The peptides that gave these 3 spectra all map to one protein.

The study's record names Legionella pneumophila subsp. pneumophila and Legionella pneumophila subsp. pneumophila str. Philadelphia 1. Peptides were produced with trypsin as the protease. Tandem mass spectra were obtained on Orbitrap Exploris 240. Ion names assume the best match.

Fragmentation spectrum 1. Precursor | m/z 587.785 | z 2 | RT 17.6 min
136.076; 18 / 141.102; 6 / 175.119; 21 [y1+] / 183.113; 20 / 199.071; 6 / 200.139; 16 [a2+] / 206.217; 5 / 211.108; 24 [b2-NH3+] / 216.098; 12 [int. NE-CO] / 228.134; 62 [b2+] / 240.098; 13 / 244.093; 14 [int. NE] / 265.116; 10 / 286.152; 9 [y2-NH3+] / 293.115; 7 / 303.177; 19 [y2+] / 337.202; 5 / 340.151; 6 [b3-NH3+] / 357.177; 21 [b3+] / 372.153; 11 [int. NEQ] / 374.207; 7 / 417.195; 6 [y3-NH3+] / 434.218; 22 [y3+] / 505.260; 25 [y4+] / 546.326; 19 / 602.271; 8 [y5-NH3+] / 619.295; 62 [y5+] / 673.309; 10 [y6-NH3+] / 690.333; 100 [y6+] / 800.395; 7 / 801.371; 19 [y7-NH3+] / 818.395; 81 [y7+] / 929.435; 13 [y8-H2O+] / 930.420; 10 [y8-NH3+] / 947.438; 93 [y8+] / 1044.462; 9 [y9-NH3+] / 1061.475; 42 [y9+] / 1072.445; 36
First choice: INEQANAMQR
Reliability: 99%

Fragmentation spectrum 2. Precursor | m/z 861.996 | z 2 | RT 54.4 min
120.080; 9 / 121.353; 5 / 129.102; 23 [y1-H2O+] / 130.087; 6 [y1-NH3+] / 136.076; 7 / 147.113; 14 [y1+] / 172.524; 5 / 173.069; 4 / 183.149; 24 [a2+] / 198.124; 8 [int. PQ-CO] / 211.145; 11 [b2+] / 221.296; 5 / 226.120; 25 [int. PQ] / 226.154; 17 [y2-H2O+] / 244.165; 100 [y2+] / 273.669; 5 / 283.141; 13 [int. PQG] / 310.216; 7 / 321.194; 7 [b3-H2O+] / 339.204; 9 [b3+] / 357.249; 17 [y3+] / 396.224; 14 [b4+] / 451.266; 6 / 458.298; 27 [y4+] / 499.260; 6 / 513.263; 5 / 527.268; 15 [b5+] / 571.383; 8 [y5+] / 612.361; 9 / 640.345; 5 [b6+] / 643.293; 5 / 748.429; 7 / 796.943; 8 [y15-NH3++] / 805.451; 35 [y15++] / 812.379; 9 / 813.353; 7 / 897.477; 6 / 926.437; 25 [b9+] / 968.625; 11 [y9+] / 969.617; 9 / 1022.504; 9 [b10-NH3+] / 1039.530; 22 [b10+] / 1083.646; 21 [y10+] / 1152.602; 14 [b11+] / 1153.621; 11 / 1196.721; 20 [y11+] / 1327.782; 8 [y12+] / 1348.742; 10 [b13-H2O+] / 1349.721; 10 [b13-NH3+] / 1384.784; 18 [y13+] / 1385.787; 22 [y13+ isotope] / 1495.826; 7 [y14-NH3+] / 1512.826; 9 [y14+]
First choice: LPQGMIDGNLLITLPK
Reliability: 99%

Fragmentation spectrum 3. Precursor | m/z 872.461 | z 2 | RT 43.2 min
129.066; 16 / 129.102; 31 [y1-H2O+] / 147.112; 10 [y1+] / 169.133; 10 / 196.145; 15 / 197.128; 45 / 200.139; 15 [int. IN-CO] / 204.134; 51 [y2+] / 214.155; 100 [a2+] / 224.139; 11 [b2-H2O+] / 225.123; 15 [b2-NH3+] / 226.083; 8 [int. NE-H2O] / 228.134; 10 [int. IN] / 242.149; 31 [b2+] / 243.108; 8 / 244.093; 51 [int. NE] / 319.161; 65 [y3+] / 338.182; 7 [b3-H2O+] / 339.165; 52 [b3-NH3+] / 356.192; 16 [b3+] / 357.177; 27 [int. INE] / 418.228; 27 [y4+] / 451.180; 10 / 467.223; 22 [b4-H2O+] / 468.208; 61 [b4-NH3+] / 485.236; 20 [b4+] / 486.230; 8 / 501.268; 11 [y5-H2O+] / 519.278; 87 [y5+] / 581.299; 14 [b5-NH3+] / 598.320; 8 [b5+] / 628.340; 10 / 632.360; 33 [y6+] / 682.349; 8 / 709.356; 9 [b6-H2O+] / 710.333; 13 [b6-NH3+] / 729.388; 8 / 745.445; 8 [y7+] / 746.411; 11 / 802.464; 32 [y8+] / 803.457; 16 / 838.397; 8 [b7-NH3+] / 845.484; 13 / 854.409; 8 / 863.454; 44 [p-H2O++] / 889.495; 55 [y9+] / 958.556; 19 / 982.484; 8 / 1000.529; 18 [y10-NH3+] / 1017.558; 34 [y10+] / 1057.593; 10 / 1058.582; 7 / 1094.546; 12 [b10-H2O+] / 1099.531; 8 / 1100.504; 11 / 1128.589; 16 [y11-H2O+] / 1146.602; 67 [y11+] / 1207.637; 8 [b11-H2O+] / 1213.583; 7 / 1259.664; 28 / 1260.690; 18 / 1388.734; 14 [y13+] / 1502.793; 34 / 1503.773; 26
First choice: QINELEQSGLITVDGK
Reliability: 99%

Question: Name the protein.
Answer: Probable membrane protein YdgA-like (lpg0541, Q5ZY32, Legionella pneumophila).

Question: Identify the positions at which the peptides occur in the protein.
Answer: INEQANAMQR (314-323), LPQGMIDGNLLITLPK (359-374), QINELEQSGLITVDGK (451-466).

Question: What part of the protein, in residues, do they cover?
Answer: 9% coverage, from 42 of 494 residues.